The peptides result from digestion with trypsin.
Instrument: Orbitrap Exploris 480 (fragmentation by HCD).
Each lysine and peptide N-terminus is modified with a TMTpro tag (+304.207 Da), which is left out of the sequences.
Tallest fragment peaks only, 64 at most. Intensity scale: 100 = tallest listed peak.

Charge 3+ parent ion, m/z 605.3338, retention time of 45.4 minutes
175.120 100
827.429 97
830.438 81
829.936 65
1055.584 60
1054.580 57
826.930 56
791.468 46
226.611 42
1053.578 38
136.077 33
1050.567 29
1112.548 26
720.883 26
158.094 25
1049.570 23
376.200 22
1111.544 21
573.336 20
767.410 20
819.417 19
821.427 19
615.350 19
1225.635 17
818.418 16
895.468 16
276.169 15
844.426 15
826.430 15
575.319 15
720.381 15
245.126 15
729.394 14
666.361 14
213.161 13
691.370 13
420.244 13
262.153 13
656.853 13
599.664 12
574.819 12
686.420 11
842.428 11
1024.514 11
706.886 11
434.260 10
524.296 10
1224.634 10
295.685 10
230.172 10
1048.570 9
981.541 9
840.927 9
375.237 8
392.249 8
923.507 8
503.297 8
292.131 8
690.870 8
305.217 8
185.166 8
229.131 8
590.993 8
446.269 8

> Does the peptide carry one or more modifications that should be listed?
Nope.

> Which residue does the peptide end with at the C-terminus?
Arginine, symbol R.

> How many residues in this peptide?
A total of 12 residues.

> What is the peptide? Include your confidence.
ERISEQTYQLSR
Confidence: 99%

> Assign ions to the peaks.
Y immonium	136.077
y1-NH3	158.094
y1	175.120
y2-NH3	245.126
y2	262.153
b2++	295.685
intact tag	305.217
y3	375.237
b1	434.260
y4	503.297
b6++	524.296
b2-NH3	573.336
b7++	574.819
b7++ iso1	575.319
y5	666.361
b3-NH3	686.420
y11++	690.870
y11++ iso1	691.370
b9++	720.381
b9++ iso1	720.883
y6	767.410
y7	895.468
y8	1024.514
y9	1111.544
y9 iso1	1112.548
y10	1224.634

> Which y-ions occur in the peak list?
y1, y2, y3, y4, y5, y6, y7, y8, y9, y10 and y11.

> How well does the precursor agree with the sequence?
By calculation the m/z is 605.3291, which means an error of +7.8 ppm.